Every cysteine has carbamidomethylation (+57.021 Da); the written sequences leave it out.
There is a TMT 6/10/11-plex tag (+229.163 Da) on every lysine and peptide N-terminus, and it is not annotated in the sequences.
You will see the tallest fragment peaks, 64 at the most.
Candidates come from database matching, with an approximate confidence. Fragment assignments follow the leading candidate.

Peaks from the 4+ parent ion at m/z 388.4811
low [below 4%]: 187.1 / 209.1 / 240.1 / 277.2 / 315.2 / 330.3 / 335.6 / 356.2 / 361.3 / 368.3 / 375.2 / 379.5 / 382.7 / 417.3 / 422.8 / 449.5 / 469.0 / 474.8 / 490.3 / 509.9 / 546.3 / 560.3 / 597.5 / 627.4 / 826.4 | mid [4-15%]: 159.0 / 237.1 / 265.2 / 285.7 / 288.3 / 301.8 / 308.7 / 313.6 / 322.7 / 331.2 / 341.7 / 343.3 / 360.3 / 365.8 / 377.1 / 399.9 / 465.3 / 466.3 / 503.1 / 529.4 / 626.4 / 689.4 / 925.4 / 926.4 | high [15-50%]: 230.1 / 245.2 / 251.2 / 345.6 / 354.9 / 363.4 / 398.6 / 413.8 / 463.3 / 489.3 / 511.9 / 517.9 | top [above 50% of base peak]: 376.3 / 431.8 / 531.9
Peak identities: 376.3 y(1), 489.3 y(2), 245.2 y(2) 2+, 626.4 y(3), 363.4 y(4) 2+, 431.8 y(5) 2+, 288.3 y(5) 3+, 511.9 y(6) 2+, 343.3 b(1), 529.4 b(2), 689.4 b(3), 826.4 b(4), 413.8 b(4) 2+, 925.4 b(5), 463.3 b(5) 2+, 531.9 b(6) 2+, 315.2 a(1), 354.9 b(6) 3+ or y(4)-NH3 2+, 159.0 W immonium, 377.1 y(1) M+1, 490.3 y(2) M+1, 627.4 y(3) M+1, 926.4 b(5) M+1
Top candidate: LWCHVHLK
Confidence in the match: confident, 99%
Formula: C67[13C]8H117N17[15N]2O14S
Calculated monoisotopic mass: 1549.8957 Da
Mass error: -0.3 ppm
Matched intensity: 60%
Backbone bonds with an ion: 7 of 7
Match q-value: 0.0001
Protein match: Tyrosine-protein kinase BAZ1B (BAZ1B, Q9UIG0)

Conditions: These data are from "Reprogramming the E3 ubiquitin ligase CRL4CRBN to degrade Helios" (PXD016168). Biological source: Homo sapiens. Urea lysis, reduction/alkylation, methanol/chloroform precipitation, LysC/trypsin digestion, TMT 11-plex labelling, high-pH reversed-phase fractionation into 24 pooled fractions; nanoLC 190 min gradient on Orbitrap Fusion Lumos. Sample details: run type: fraction series; strain: Jurkat; material: cells; health: T-cell acute lymphoblastic leukemia cell line; time: 4 hours; tmt channels: vehicle (DMSO) x3, ALV1 1 µM, ALV2 1 µM; fraction: 6. The proteins had been digested by trypsin. The instrument in this experiment was Orbitrap Fusion Lumos; ions were fragmented by CID. Fragment m/z values are accurate only to about 0.5.